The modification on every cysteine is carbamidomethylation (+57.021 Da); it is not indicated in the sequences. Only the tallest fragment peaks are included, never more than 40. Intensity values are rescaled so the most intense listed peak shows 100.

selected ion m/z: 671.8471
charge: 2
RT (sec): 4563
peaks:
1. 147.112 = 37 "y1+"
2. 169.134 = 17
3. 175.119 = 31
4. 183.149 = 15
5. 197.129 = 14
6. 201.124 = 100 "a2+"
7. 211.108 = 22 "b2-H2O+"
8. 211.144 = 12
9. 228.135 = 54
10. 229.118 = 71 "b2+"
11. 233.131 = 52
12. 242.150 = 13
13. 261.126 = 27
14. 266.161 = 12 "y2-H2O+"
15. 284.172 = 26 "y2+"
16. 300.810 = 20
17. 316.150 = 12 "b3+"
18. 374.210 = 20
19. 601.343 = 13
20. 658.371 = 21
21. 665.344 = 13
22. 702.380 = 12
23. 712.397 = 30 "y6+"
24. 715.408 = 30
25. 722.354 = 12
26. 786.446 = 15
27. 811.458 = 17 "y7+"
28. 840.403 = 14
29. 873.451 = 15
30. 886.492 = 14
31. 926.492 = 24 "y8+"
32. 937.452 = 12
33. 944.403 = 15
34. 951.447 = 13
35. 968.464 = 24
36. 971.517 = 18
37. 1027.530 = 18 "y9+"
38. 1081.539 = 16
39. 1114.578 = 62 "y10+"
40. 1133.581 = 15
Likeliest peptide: VESTDVSDLLHK
Probability correct: 0.99
Lower-ranked matches: n/a
Formula: C57H95N15O22
Bond coverage: 7 of 11
Protein: Proteasome subunit beta type-8 (Psmb8, P28064)
Location: 259-270
Neutral mass: 1341.680 Da

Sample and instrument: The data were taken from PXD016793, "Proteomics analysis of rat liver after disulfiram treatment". Sample species: Rattus norvegicus. Conditions of this sample: strain: Sprague-Dawley; material: liver; treatment: disulfiram; dose: 100 mg/kg body weight; medium: standard diet; time: 12 weeks. Digestion: trypsin. MS instrument: Q Exactive | fragmentation: HCD.